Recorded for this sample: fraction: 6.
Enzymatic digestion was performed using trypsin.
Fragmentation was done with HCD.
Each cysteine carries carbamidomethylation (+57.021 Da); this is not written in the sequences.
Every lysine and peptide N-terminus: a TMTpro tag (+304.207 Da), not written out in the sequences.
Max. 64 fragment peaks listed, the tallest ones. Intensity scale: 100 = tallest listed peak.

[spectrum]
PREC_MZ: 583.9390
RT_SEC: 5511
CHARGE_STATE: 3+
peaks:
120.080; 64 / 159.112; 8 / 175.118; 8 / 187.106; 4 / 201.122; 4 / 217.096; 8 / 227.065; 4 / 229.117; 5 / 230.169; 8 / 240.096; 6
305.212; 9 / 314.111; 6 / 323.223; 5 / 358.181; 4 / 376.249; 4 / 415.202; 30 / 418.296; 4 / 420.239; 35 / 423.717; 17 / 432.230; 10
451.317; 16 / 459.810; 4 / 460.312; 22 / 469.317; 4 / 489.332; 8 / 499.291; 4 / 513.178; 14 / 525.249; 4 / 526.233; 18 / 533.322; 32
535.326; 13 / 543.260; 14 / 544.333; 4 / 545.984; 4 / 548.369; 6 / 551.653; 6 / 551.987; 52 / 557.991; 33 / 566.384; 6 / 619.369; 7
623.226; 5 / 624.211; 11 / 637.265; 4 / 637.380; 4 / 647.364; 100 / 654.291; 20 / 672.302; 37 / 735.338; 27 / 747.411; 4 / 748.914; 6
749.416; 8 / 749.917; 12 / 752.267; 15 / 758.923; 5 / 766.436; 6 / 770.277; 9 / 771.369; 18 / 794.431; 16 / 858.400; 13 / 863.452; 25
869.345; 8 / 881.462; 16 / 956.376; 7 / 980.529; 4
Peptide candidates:
* DLNFSVEQGNS(ph)R [98%]
Elemental formula: C64[13C]7H114N19[15N]2O28P
Monoisotopic mass: 1748.8055 Da
Share of listed intensity explained: 59%
Backbone bonds with an ion: 8 of 11
Measured neutral mass: 1748.795 Da
Residues the ladder does not order: E7-Q8, G9-S11
Interpreted peaks: F immonium 120.080; int. SV-CO 159.112; y1+ 175.118; int. SV 187.106; int. VE-CO 201.122; int. VE 229.117; whole tag 305.212; y3-H3PO4+ 358.181; y4-H3PO4+ 415.202; b1+ 420.239; y4+ 513.178; b2+ 533.322; y5-H3PO4+ 543.260; a3+ 619.369; y5-H2O+ 623.226; y5-NH3+ 624.211; b3+ 647.364; y6-H3PO4+ 672.302; y6-H2O+ 752.267; a4+ 766.436; y6+ 770.277; y7-H3PO4+ 771.369; b4+ 794.431; y8-H3PO4+ 858.400; b5-H2O+ 863.452; y7+ 869.345; b5+ 881.462; y8+ 956.376; b6+ 980.529